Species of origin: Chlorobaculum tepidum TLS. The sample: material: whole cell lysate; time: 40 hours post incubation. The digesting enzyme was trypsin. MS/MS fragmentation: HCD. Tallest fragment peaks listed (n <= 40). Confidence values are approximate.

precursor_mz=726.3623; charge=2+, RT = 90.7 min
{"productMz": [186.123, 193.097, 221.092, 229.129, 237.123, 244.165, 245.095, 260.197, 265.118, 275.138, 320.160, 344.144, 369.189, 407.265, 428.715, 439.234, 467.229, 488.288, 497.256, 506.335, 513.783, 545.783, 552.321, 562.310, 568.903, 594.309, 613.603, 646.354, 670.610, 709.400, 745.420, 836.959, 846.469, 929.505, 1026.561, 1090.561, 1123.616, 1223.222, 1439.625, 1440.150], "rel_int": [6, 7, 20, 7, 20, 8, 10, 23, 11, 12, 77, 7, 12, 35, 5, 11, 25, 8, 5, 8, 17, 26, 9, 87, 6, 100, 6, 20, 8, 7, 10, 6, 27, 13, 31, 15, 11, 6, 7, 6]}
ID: TYPPM(+15.99)TVSELAAR (99%)
Elemental formula: C63H102N16O21S
Theoretical neutral mass: 1450.7126 Da
Matched intensity: 54%
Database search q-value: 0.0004
From protein: site-specific DNA-methyltransferase (adenine-specific) (CT1159, Q8KD95)
Measured neutral mass: 1450.710 Da
Residues the ladder does not order: T1-Y2, S8-R13
Peak assignments: 594.309 [y(11)^2] | 562.310 [y(11)-CH4SO^2] | 1026.561 [y(10)-CH4SO] | 846.469 [y(8)] | 545.783 [y(10)^2] | 646.354 [y(6)] | 237.123 [a(2)] | 513.783 [y(10)-CH4SO^2] | 1090.561 [y(10)] | 929.505 [y(9)-CH4SO] | 265.118 [b(2)] | 1123.616 [y(11)-CH4SO] | 745.420 [y(7)] | 229.129 [y(2)-NH3] | 497.256 [y(9)^2]